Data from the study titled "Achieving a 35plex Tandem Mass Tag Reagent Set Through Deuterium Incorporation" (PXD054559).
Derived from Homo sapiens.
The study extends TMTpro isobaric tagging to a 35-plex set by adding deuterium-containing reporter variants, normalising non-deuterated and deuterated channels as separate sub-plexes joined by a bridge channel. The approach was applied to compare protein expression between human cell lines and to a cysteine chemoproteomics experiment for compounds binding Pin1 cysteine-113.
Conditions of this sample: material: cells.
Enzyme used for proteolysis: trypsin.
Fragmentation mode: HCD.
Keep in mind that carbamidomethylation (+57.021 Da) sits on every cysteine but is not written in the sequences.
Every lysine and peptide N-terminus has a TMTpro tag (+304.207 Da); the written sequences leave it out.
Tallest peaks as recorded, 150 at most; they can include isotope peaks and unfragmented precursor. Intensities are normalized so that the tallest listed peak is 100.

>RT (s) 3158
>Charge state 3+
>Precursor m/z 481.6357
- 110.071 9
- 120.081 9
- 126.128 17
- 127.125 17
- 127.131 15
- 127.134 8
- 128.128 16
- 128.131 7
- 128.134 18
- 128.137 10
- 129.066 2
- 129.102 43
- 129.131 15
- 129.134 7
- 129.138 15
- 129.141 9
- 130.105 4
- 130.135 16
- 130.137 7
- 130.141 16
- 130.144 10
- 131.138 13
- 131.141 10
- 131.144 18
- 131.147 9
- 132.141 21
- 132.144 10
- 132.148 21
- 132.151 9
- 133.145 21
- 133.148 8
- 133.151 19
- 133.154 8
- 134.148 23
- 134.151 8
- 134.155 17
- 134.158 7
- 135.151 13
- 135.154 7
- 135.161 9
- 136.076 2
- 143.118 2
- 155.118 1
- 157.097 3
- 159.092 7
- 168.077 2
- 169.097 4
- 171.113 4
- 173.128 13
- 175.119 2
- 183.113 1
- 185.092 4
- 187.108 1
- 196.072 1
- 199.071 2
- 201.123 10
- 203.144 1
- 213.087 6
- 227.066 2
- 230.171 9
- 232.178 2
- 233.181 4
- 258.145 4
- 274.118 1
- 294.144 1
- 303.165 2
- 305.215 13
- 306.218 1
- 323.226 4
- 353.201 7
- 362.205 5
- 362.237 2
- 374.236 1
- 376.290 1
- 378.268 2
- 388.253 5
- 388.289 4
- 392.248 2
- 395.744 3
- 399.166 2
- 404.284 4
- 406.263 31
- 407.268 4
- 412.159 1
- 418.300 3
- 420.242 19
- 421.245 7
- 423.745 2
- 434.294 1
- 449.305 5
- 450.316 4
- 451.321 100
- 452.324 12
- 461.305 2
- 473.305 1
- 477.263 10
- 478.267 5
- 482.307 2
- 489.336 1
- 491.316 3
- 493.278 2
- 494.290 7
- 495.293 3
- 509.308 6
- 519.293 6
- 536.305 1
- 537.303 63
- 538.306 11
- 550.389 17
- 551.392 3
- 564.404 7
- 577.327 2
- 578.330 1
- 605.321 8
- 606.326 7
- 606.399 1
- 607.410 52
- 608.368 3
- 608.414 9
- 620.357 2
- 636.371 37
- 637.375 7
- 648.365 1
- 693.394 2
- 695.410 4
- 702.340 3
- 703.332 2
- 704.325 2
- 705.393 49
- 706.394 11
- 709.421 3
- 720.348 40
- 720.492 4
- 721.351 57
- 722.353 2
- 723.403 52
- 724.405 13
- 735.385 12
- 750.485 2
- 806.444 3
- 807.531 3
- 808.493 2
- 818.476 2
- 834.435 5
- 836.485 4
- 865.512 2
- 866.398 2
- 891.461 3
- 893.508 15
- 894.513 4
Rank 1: TMVSLGVK [very high, 99%]
Error: +2.0 ppm; Intensity explained: 75%; Cleavages seen: 7 of 7; From protein: General transcription factor IIH subunit 1 (GTF2H1, P32780); Taxon: Homo sapiens; Residues whose order the peaks leave open: none
Fragment annotation: y1 451.32 | b2 537.30 | b4 723.40 | y3 607.41 | b4-H2O 705.39 | int GV-CO 129.10 | b3 636.37 | b1 406.26 | reporter ion 134.15 | reporter ion 132.15 | reporter ion 133.15 | reporter ion 132.14 | reporter ion 133.15 | reporter ion 131.14 | reporter ion 128.13 | reporter ion 127.13 | y2 550.39 | reporter ion 126.13 | reporter ion 134.16 | reporter ion 130.14 | reporter ion 128.13 | reporter ion 130.14 | b6 893.51 | reporter ion 127.13 | reporter ion 129.13 | reporter ion 129.14 | cleaved tag 305.22 | b4 iso1 724.41 | reporter ion 131.14 | int SL-CO 173.13 | reporter ion 135.15 | y1 iso1 452.32 | b4-H2O iso1 706.39 | b2 iso1 538.31 | reporter ion 128.14 | int SL 201.12 | reporter ion 132.14 | reporter ion 131.14 | reporter ion 130.14 | reporter ion 135.16 | reporter ion 129.14 | reporter ion 131.15 | y3 iso1 608.41 | reporter ion 132.15 | reporter ion 133.15 | reporter ion 134.15 | reporter ion 127.13 | reporter ion 133.15 | b3 iso1 637.38 | reporter ion 128.13 | reporter ion 134.16 | reporter ion 130.14 | reporter ion 129.13 | reporter ion 135.15 | a2 509.31 | b2-H2O 519.29 | a4 695.41 | b6 iso1 894.51 | int SLG 258.15 | y4 720.49 | b1 iso1 407.27 | b5 836.49 | int LG 171.11 | int VS-H2O 169.10 | y2 iso1 551.39 | y5 807.53 | int GV 157.10 | a6 865.51 | b5-H2O 818.48 | a5 808.49 | a1 378.27 | int LG-CO 143.12 | int VS 187.11 | y1-NH3 434.29 | int SL-H2O 183.11 | cleaved tag iso1 306.22